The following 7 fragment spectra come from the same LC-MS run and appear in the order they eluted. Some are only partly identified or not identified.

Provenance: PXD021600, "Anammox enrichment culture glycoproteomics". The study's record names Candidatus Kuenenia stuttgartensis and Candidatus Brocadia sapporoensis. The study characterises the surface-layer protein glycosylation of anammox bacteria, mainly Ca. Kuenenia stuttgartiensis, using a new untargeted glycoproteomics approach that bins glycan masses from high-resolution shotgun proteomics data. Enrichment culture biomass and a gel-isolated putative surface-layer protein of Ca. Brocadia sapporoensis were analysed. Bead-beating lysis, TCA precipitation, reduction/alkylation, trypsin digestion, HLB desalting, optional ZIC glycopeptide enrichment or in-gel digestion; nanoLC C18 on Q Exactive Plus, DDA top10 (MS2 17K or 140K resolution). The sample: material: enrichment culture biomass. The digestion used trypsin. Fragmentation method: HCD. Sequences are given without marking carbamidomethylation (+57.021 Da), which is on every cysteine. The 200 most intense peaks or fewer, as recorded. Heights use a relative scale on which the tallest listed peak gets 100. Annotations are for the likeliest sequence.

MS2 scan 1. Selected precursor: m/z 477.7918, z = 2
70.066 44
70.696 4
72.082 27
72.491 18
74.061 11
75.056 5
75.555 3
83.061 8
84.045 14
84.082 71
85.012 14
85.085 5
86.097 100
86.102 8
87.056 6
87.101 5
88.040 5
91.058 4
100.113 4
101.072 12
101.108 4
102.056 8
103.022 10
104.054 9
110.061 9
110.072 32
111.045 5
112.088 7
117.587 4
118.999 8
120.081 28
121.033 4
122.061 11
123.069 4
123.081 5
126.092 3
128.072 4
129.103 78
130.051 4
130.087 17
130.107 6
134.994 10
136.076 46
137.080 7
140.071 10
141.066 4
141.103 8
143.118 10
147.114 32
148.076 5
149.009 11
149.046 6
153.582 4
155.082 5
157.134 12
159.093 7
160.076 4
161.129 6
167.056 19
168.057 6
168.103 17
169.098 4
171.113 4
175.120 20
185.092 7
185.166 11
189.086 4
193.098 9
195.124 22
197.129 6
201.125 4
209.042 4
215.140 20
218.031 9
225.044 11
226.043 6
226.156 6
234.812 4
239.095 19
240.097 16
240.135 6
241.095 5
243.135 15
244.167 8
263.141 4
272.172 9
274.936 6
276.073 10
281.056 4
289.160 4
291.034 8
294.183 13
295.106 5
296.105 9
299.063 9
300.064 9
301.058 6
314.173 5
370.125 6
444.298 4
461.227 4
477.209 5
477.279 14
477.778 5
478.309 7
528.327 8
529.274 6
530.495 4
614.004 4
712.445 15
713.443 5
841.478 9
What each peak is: 175.120 -> y1 +R, 272.172 -> y2 +P, 528.327 -> y4 +QK, 712.445 -> y6 +AL, 841.478 -> y7 +E, 243.135 -> b2 +IE, 314.173 -> b3 +A, 215.140 -> a2, 70.066 -> imm(P), 84.045 -> imm(E-H2O), 84.082 -> imm(K-NH3), 86.097 -> imm(L/I), 101.072 -> imm(Q), 101.108 -> imm(K), 102.056 -> imm(E), 112.088 -> imm(R-NH3), 85.085 -> imm(K-NH3) iso1, 87.101 -> imm(L/I) iso1, 713.443 -> y6 iso1
Putative peptide: IEALQKPR
Estimated probability: 0.65

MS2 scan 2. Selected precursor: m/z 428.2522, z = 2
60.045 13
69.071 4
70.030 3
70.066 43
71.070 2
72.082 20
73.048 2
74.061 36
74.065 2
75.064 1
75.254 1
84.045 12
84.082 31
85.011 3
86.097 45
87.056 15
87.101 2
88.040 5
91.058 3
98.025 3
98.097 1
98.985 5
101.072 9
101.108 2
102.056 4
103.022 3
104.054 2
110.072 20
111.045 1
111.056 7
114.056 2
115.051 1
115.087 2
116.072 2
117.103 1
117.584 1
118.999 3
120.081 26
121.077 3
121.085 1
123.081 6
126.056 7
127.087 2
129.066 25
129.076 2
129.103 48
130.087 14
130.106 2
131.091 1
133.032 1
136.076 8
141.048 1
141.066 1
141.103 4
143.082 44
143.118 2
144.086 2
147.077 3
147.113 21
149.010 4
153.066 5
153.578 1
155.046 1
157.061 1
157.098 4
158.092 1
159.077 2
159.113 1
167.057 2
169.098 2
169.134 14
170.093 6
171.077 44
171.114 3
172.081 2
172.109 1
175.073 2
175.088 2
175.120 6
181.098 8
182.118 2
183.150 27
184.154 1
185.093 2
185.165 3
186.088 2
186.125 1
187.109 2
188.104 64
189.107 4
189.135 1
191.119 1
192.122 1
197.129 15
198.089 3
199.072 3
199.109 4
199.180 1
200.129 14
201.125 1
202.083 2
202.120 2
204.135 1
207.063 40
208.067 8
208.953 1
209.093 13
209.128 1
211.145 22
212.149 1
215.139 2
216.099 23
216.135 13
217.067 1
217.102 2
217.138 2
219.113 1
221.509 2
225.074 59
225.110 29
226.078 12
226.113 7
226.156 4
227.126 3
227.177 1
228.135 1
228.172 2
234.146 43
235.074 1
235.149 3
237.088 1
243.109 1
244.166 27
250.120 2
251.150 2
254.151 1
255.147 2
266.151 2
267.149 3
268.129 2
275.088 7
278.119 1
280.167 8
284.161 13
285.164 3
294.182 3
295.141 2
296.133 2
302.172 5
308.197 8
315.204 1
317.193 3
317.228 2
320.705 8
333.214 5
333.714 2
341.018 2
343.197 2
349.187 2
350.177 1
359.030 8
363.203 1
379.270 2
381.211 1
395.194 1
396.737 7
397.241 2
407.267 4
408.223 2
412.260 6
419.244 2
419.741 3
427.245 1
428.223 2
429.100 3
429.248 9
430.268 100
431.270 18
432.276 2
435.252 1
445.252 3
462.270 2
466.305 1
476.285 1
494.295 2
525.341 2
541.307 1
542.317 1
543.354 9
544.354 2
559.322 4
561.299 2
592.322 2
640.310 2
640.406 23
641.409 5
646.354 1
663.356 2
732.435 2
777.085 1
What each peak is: 147.113 -> y1 +K, 234.146 -> y2 +S, 333.214 -> y3 +V, 430.268 -> y4 +P, 543.354 -> y5 +L, 640.406 -> y6 +P, 320.705 -> y6++, 216.099 -> b2 +NT, 129.103 -> y1-H2O, 130.087 -> y1-NH3, 216.135 -> y2-H2O, 315.204 -> y3-H2O, 412.260 -> y4-H2O, 525.341 -> y5-H2O, 198.089 -> b2-H2O, 199.072 -> b2-NH3, 295.141 -> b3-H2O, 408.223 -> b4-H2O, 87.056 -> a1, 188.104 -> a2, 419.244 -> p-H2O++, 419.741 -> p-NH3++, 266.151 -> int(PVS-H2O), 284.161 -> int(PVS), 308.197 -> int(PLP), 407.267 -> int(PLPV), 60.045 -> imm(S), 70.066 -> imm(P), 72.082 -> imm(V), 74.061 -> imm(T), 84.082 -> imm(K-NH3), 86.097 -> imm(L/I), 101.108 -> imm(K), 71.070 -> imm(P) iso1, 75.064 -> imm(T) iso1, 87.101 -> imm(L/I) iso1, 130.106 -> y1-H2O iso1, 131.091 -> y1-NH3 iso1, 189.107 -> a2 iso1, 217.102 -> b2 iso1, 217.138 -> y2-H2O iso1, 235.149 -> y2 iso1, 285.164 -> int(PVS) iso1, 431.270 -> y4 iso1, 432.276 -> y4 iso2, 544.354 -> y5 iso1, 641.409 -> y6 iso1
Putative peptide: NTPLPVSK
Estimated probability: 0.95

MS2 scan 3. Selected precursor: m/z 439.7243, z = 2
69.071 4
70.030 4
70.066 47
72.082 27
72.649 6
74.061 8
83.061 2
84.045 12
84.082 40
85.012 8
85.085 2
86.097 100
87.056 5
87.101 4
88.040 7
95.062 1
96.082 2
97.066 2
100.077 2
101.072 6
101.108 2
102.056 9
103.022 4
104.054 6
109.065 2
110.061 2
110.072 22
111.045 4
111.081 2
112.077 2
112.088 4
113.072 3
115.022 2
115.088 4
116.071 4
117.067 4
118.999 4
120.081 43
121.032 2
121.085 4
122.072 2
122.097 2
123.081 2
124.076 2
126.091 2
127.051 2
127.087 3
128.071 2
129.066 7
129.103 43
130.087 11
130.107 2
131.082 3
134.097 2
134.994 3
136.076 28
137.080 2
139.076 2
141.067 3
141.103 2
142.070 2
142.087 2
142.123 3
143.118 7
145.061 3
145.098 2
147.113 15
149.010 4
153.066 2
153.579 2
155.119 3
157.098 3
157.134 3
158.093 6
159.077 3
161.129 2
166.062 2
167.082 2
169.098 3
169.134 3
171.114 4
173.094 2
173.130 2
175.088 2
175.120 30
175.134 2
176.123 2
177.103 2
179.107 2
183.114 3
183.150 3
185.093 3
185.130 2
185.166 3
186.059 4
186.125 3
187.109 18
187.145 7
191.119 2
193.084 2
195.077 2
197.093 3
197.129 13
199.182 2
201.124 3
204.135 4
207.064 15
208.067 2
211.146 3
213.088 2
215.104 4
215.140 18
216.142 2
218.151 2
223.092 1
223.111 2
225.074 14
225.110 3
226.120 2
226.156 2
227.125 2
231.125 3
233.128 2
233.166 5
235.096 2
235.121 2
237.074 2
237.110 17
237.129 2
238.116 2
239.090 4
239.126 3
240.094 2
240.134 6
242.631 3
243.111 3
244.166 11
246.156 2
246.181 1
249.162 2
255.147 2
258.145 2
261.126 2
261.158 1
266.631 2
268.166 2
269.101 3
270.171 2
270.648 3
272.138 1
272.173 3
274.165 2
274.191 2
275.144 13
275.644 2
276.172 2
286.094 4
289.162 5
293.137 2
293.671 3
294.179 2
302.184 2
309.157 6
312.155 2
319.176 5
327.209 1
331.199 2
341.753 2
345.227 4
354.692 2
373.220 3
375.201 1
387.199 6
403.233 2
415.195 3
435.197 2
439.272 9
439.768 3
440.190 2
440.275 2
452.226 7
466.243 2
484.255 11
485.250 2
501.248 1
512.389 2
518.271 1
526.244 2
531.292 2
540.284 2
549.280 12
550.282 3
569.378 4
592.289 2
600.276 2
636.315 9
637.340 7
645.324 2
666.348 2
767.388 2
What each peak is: -
Putative peptide: not identified

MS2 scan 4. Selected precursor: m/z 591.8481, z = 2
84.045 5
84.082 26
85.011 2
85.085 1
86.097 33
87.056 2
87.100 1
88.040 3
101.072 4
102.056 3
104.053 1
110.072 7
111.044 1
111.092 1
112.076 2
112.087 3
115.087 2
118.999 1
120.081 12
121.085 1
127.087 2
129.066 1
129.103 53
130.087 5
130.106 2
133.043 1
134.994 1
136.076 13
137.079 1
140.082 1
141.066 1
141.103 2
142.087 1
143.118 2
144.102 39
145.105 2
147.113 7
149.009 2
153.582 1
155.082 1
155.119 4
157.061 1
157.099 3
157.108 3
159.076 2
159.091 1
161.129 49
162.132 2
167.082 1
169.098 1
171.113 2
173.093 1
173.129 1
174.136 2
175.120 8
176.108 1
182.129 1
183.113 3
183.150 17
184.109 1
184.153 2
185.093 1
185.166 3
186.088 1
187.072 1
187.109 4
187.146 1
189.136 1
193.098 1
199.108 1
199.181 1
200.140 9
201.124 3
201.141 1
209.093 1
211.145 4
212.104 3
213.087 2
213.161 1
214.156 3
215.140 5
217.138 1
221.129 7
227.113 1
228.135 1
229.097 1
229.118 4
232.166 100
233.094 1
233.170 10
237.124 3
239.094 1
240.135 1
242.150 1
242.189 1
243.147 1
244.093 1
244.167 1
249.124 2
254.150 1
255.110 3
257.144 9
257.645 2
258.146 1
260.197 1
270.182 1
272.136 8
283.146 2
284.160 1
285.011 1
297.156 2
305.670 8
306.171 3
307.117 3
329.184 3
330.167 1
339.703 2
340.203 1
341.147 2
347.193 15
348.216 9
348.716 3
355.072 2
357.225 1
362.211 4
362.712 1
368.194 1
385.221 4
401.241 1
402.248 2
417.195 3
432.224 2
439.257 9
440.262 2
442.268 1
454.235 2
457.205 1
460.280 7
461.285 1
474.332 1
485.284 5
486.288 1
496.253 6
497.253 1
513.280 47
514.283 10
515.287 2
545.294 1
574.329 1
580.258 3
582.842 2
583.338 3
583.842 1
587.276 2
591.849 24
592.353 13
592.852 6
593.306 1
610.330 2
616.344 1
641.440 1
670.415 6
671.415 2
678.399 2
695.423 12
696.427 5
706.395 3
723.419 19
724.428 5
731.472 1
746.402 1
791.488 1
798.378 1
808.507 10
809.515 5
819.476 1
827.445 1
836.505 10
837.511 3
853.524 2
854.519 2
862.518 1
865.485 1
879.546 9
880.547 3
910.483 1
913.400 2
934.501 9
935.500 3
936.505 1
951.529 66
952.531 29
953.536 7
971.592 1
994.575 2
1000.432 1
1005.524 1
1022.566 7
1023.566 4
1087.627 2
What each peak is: -
Putative peptide: unknown

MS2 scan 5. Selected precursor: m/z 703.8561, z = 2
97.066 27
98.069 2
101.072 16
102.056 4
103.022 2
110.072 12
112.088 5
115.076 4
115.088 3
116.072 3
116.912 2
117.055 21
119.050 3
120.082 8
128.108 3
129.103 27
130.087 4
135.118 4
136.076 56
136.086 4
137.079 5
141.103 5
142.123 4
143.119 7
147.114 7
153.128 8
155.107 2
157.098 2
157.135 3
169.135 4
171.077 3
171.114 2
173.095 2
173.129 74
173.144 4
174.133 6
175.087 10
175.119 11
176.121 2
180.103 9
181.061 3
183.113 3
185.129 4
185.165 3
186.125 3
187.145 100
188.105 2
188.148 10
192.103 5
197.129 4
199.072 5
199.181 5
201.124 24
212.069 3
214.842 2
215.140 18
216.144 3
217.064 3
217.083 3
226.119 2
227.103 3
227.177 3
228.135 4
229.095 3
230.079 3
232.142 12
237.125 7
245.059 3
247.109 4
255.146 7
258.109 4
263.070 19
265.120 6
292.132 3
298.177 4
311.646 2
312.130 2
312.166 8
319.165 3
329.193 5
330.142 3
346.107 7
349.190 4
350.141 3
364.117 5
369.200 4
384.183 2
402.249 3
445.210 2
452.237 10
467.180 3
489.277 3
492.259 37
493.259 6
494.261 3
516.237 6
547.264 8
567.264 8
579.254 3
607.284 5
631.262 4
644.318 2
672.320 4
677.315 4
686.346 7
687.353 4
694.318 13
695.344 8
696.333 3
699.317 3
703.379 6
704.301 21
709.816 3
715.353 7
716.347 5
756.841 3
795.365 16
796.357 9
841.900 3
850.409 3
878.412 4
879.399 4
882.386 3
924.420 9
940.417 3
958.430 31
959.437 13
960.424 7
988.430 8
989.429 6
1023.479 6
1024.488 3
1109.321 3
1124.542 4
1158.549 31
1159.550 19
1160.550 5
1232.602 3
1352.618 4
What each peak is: -
Putative peptide: no confident match

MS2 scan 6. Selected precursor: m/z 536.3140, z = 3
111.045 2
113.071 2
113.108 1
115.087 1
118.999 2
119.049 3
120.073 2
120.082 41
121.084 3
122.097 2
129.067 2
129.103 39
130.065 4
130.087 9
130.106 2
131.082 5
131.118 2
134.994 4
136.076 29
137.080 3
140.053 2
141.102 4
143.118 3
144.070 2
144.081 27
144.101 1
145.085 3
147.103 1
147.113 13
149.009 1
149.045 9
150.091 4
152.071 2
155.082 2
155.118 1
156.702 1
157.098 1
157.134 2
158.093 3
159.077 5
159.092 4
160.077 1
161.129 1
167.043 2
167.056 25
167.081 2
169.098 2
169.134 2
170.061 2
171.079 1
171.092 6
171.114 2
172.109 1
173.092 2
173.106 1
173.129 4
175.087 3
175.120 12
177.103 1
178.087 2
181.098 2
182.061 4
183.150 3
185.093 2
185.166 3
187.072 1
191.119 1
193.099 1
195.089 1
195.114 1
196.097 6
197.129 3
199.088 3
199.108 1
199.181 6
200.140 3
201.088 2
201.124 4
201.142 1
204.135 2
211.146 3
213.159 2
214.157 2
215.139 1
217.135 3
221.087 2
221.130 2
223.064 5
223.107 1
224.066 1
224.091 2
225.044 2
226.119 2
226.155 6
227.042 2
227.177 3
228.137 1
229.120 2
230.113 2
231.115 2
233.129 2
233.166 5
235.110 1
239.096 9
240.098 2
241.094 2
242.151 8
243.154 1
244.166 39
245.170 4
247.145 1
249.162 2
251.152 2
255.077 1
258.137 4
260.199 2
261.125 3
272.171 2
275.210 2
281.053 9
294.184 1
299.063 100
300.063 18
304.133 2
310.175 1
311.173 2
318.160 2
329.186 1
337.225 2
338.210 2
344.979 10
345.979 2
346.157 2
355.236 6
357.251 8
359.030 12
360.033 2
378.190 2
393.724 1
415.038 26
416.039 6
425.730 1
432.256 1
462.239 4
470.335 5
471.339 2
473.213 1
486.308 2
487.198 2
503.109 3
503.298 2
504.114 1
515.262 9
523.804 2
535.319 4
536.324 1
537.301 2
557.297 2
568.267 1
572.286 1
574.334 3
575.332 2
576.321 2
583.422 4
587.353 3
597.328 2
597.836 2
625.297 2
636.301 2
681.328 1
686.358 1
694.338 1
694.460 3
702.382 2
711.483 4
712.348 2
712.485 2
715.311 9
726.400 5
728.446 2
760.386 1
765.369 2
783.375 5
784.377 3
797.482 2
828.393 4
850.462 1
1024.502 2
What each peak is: 147.113 -> y1 +K, 244.166 -> y2 +P, 357.251 -> y3 +L, 470.335 -> y4 +I, 583.422 -> y5 +I, 711.483 -> y6 +Q, 159.077 -> b2 +AS, 636.301 -> b6, 783.375 -> b7 +F, 1024.502 -> b9 +LQ, 129.103 -> y1-H2O, 130.087 -> y1-NH3, 226.155 -> y2-H2O, 694.460 -> y6-NH3, 304.133 -> b3-H2O, 765.369 -> b7-H2O, 131.082 -> a2, 355.236 -> int(LQI), 462.239 -> int(KEGF), 120.082 -> imm(F), 136.076 -> imm(Y), 121.084 -> imm(F) iso1, 130.106 -> y1-H2O iso1, 137.080 -> imm(Y) iso1, 245.170 -> y2 iso1, 471.339 -> y4 iso1, 712.485 -> y6 iso1, 784.377 -> b7 iso1
Putative peptide: ASYKEGFLQIILPK
Estimated probability: 0.98

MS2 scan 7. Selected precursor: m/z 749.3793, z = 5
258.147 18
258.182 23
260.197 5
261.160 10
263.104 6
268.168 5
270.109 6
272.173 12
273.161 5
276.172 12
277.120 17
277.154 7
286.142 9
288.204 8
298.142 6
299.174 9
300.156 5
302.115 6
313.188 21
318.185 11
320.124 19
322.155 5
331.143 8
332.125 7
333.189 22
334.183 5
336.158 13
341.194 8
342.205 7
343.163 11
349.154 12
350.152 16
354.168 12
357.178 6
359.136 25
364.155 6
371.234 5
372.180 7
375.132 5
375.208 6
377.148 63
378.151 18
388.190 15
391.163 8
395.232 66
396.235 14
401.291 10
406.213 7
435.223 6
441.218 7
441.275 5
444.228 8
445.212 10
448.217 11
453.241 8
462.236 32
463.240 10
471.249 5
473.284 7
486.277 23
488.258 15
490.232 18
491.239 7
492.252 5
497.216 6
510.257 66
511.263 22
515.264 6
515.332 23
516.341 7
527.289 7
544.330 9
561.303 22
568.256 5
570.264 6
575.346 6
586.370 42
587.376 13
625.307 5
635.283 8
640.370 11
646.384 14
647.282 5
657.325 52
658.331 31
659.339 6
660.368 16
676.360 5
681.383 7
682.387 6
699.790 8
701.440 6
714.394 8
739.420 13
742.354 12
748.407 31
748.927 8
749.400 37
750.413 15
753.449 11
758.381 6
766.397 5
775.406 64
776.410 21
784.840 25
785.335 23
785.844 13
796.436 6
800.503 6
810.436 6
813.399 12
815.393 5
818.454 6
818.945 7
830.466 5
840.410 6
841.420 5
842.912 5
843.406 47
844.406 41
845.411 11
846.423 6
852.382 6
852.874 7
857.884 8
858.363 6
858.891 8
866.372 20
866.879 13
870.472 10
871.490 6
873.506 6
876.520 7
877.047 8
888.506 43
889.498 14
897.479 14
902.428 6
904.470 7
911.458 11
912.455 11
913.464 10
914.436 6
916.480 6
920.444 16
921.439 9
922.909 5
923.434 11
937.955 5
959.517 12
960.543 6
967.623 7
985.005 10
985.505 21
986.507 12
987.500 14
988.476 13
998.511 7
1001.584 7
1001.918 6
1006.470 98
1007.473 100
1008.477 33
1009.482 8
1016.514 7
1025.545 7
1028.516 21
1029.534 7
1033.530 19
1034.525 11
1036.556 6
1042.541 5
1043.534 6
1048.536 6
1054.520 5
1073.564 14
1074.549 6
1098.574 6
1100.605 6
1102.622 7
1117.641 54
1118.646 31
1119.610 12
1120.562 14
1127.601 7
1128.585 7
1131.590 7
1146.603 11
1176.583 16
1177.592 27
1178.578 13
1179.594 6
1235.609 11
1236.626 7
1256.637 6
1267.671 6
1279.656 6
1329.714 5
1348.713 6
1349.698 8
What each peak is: -
Putative peptide: none found
Several fragments fit a peptide of similar m/z: IAQVLDIVSGM(+15.99)TLLEASELVK, charge 3, m/z 749.09; its peaks: 313.188 -> b3, 640.370 -> b6, 753.449 -> b7, 888.506 -> y8, 1001.584 -> y9